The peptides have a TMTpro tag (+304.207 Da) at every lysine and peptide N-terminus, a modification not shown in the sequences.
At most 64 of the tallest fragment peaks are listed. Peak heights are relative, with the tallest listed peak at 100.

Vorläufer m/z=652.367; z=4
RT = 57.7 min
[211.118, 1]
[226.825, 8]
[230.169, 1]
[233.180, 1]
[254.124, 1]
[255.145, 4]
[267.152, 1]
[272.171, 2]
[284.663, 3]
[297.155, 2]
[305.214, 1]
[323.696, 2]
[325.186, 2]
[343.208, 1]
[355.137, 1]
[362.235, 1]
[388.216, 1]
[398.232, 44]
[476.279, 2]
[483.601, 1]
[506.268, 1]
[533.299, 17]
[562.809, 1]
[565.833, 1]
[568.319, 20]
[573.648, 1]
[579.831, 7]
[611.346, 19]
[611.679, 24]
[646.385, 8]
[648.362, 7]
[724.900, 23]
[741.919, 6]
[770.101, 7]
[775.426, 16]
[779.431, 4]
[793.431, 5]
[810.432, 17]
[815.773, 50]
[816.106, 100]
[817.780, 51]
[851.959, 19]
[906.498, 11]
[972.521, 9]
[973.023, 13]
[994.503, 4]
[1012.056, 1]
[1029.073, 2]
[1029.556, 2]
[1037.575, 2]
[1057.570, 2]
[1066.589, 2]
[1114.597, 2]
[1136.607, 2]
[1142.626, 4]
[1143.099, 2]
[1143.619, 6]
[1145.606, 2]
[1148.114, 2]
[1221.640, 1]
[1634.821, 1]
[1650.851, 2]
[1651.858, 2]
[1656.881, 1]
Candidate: GNGIELGGRPINISEARPQAPR, probability 99%
Chemical formula: C105[13C]7H189N35[15N]2O34; Theoretical neutral mass: 2605.4373 Da; Organism: Bdellovibrio bacteriovorus; Observed mass: 2605.439 Da
Matched peaks: y2-NH3 at 255.145, y2 at 272.171, y5 2+ at 284.663, int(PQA) at 297.155, intact tag at 305.214, int(PIN) at 325.186, y3 at 343.208, b1 at 362.235, y7 2+ at 398.232, b2 at 476.279, y13 3+ at 483.601, y9 2+ at 506.268, b3 at 533.299, y10 2+ at 562.809, y5 at 568.319, y16 3+ at 573.648, b9 2+ at 579.831, y17 3+ at 611.346, y17 3+ iso1 at 611.679, b4 at 646.385, y13 2+ at 724.900, b12 2+ at 741.919, b5 at 775.426, b15 2+ at 906.498, y18-NH3 2+ at 972.521, y18-NH3 2+ iso1 at 973.023, y9-NH3 at 994.503, y19-NH3 2+ at 1029.073, y19 2+ at 1037.575, y20-NH3 2+ at 1057.570, y21-NH3 2+ at 1114.597, y11-NH3 at 1221.640

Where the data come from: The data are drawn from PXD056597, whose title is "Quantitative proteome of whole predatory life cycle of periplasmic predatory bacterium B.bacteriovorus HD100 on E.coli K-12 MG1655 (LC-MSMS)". Species: Bdellovibrio bacteriovorus HD100. Sample details: strain: HD100 and K-12 MG1655; material: cell pellet; genotype: wild type; medium: Ca/HEPES buffer. Protease for the digest: trypsin. Measurements were performed with Orbitrap Fusion Lumos as the instrument.